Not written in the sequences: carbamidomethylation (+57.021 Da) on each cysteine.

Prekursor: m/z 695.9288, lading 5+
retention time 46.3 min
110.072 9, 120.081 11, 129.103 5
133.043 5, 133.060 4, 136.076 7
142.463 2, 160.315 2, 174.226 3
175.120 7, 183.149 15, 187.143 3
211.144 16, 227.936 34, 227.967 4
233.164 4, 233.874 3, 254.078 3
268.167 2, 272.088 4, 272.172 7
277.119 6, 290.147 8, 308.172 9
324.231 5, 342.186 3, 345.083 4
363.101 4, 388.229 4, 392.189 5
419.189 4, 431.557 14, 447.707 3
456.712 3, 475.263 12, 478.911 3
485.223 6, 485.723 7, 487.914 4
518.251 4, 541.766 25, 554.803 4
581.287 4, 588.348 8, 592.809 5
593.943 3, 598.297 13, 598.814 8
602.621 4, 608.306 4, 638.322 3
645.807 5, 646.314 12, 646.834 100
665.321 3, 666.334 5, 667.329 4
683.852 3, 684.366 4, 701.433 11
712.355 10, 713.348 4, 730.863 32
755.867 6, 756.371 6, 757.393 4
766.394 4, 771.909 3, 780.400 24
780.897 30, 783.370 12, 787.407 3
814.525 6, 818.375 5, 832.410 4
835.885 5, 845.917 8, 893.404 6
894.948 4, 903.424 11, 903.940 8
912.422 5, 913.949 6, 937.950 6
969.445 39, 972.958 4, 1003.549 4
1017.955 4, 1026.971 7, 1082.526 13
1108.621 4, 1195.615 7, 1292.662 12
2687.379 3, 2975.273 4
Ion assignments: y1 = 175.120; y2 = 290.147; y3 = 419.189; y4 = 518.251; y5 = 646.314; y6 = 783.370; y6 2+ = 392.189; y7 = 912.422; y7 2+ = 456.712; y8 = 969.445; y8 2+ = 485.223; y9 = 1082.526; y9 2+ = 541.766; y10 = 1195.615; y10 2+ = 598.297; y11 = 1292.662; y11 2+ = 646.834; y11 3+ = 431.557; y12 2+ = 712.355; y13 2+ = 755.867; y14 2+ = 835.885; y15 2+ = 893.404; b3 = 308.172; b6 = 608.306; b11 2+ = 592.809; b12 2+ = 666.334; b13 2+ = 730.863; b14 2+ = 780.400; b15 2+ = 845.917; b16 2+ = 903.424; b16 3+ = 602.621; b18 2+ = 1026.971; y7-H2O 2+ = 447.707; y11-NH3 2+ = 638.322; b18-H2O 2+ = 1017.955; int. PL-CO = 183.149; int. PL = 211.144; int. FE = 277.119; int. PLI = 324.231; int. MPL = 342.186; H immonium = 110.072; F immonium = 120.081; C(cam) immonium = 133.043; Y immonium = 136.076; y13 2+ iso1 = 756.371; b14 2+ iso1 = 780.897
Peptide matches: {"AVHGKDGKDYIFEVMDCSMPLIGEHQVEDR": 0.99}
Mods: only the fixed ones
Chemical formula: C149H231N41O49S3
Calculated mass: 3474.6006 Da
Share of listed intensity explained: 68%
Cleavages seen: 21 of 29
Organism: Mus musculus
Probable second peptide in the scan: LDQKLPVANEYLLLSGGVR, 3+, precursor 695.73. Ions: y4 = 388.229; y5 = 475.263; y6 = 588.348; y7 = 701.433

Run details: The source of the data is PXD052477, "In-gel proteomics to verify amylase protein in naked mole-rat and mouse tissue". Species listed for the study: Mus musculus and Heterocephalus glaber. Tissue homogenized in RIPA, SDS-PAGE, gel bands (22-65 kDa) excised, reduced, alkylated, trypsin digested, StageTip cleanup; nanoLC C18 on Orbitrap Exploris 480 with FAIMS (-40/-60 V), DDA top 12. Sample conditions: extract: in-gel tryptic digest. Protease: trypsin. Fragmentation by HCD; spectra measured on Orbitrap Exploris 480.